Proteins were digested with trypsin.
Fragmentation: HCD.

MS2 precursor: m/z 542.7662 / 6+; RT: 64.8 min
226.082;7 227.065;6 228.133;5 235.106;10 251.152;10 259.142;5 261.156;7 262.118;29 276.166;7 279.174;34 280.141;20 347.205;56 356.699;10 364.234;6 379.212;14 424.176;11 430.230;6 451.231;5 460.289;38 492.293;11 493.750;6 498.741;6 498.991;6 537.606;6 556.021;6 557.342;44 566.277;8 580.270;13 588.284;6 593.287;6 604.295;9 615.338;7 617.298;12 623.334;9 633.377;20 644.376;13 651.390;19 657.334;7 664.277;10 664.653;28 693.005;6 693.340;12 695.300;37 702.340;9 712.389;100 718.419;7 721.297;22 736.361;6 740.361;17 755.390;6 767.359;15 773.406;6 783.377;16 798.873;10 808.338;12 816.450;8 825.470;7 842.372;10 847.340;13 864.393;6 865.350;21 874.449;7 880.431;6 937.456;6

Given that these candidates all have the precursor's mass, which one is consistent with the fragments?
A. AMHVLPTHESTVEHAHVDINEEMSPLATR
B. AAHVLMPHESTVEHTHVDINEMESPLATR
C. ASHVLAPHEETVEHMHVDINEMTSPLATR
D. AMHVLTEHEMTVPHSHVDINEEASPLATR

The peptide is AAHVLMPHESTVEHTHVDINEMESPLATR (B). The number of matched b and y ions is 11 for A, 18 for B, 6 for C and 6 for D.

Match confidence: 99%
Fragment ions:
ion	m/z
internal-IN	228.133
y2-NH3+	259.142
y2+	276.166
y5++	279.174
b3+	280.141
y3+	347.205
b4+	379.212
y4+	460.289
b5+	492.293
b9++	493.750
y5+	557.342
b16+++	593.287
y16+++	617.298
b6+	623.334
y6+	644.376
b18+++	664.653
y18+++	693.340
b19+++	702.340
b20+++	740.361
b21+++	783.377
b16-H2O++	880.431